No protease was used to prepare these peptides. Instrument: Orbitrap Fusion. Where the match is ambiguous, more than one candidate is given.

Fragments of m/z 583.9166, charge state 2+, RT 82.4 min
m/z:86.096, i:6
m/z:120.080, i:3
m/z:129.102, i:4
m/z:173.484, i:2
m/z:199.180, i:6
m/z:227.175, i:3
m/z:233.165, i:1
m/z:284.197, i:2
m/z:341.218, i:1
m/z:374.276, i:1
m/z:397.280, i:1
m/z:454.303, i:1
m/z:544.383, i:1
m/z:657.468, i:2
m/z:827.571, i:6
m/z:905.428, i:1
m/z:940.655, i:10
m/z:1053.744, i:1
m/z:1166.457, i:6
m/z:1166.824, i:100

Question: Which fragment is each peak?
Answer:
374.276 y3 +KKV
544.383 y5 +GI
657.468 y6 +L
827.571 y8 +GI
940.655 y9 +L
1053.744 y10 +L
227.175 b2 +LL
397.280 b4 +LG
199.180 a2
1166.824 precursor
284.197 int. LLG
341.218 int. GILG
86.096 immonium L/I

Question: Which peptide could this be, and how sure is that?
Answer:
1) LLLGILGIKKV [very high, 99%]

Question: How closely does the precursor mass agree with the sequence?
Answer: Computed m/z 583.9154, giving +2.1 ppm error.

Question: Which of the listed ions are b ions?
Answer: b2 and b4.